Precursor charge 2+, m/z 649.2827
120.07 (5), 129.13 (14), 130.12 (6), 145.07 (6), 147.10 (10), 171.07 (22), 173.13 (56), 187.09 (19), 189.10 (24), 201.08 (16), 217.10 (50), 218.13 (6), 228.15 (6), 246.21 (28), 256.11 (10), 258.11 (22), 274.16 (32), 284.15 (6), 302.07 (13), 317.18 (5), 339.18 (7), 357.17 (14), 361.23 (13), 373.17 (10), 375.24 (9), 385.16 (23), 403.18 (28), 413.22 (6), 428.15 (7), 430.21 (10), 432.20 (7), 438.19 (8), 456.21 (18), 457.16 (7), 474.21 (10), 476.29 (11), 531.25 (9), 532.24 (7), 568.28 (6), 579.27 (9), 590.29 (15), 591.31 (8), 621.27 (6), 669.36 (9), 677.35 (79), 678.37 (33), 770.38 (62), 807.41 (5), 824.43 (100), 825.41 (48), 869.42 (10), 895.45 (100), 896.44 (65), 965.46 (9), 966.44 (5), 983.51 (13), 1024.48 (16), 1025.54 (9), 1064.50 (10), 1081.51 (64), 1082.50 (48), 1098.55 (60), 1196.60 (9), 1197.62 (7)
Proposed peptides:
  TDGEAFSNDDVK - 99%
Mods: none; Intensity explained: 67%; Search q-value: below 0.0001; Protein match: 4Fe-4S ferredoxin iron-sulfur binding domain protein (Nmar_0239, A9A307); Location: 34-45; Neutral mass: 1296.551 Da; Stretches of unproven order: none
Assignments:
120.07  F immonium
129.13  y_1-H2O+
147.10  y_1+
189.10  a_2+
217.10  b_2+
228.15  y_2-H2O+
246.21  y_2+
256.11  b_3-H2O+
274.16  b_3+
339.18  y_6++
361.23  y_3+
375.24  a_4+
385.16  b_4-H2O+
403.18  b_4+
456.21  b_5-H2O+
474.21  b_5+
476.29  y_4+
590.29  y_5+
621.27  b_6+
677.35  y_6+
678.37  y_6+ isotope
807.41  y_7-NH3+
824.43  y_7+
825.41  y_7+ isotope
895.45  y_8+
896.44  y_8+ isotope
1024.48  y_9+
1025.54  y_9+ isotope
1064.50  y_10-NH3+
1081.51  y_10+
1082.50  y_10+ isotope
1196.60  y_11+
1197.62  y_11+ isotope

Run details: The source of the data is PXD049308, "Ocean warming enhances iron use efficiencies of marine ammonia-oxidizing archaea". The sample is from Nitrosopumilus maritimus SCM1. The sample: strain: SCM1; material: whole cells; medium: trace metal clean medium with 1 mM ammonia. Protease used: trypsin. Spectrometer: Orbitrap Fusion. The fragment scans are low resolution (about ±0.5 m/z).